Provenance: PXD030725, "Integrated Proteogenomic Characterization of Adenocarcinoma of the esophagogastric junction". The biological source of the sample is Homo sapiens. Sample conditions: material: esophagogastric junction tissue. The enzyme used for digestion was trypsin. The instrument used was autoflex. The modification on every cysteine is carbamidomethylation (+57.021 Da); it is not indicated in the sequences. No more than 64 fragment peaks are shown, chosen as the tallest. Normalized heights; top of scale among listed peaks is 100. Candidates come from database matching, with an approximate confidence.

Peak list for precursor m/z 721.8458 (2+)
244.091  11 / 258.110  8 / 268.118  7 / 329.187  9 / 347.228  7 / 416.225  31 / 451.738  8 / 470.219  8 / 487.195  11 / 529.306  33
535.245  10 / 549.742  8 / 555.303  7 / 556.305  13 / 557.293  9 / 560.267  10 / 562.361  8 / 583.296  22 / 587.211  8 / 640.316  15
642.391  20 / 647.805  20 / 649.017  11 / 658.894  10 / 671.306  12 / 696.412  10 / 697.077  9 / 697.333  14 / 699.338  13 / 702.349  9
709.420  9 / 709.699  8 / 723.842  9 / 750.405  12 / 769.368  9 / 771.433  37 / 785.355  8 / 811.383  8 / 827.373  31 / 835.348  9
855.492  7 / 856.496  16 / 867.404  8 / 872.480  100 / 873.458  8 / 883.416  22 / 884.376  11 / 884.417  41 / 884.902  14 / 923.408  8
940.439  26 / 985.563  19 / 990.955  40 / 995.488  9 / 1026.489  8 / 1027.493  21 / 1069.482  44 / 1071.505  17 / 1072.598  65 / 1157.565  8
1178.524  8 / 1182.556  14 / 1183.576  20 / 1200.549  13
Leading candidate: HFNALGGWGELQN
Match probability: 99%
Monoisotopic mass: 1441.6739 Da | Explained intensity: 23% | Protein: Leukotriene A-4 hydrolase (LTA4H, P09960) | Species: Homo sapiens | Precursor neutral mass: 1441.677 Da | Order not shown by the fragments: H1-A4, Q12-N13
Assigned peaks: [(244.091, "y_2-NH3"), (470.219, "b_4"), (535.245, "b_10 2+"), (555.303, "a_5"), (560.267, "y_5"), (583.296, "b_5"), (640.316, "b_6"), (697.333, "b_7"), (785.355, "y_7-H2O"), (883.416, "b_8"), (923.408, "b_9-NH3"), (940.439, "b_9"), (1026.489, "y_10-H2O"), (1027.493, "y_10-NH3"), (1069.482, "b_10"), (1182.556, "b_11")]